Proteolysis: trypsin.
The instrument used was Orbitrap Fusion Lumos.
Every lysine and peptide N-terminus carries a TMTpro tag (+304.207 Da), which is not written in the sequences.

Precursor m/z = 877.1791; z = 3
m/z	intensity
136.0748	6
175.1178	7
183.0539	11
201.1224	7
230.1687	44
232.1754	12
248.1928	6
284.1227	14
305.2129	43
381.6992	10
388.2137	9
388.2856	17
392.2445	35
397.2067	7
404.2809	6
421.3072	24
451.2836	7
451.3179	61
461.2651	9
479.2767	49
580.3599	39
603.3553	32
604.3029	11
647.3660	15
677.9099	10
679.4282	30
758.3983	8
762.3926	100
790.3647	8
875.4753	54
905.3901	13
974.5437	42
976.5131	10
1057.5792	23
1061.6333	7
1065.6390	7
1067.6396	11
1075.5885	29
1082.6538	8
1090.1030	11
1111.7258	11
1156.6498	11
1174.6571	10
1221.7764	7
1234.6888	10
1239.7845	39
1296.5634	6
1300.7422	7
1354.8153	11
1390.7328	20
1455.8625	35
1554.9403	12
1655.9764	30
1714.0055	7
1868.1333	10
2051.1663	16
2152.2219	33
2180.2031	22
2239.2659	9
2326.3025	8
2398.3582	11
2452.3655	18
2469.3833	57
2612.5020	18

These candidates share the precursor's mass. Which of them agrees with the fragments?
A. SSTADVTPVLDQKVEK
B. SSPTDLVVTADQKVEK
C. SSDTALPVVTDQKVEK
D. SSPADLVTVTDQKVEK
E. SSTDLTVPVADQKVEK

D fits best.

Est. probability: 0.99
Ion assignments: internal-VT 201.1224, internal-PAD 284.1227, cleaved tag 305.2129, b1 392.2445, internal-PADL 397.2067, a2 451.2836, y1 451.3179, b2-H2O 461.2651, b2 479.2767, y2 580.3599, b4 647.3660, y6^2 677.9099, y3 679.4282, b5 762.3926, b6 875.4753, b7 974.5437, b8-H2O 1057.5792, b8 1075.5885, b15^2 1090.1030, y4 1111.7258, b9-H2O 1156.6498, b9 1174.6571, y5-H2O 1221.7764, y5 1239.7845, y6 1354.8153, b11 1390.7328, y7 1455.8625, y8 1554.9403, y9 1655.9764, y11 1868.1333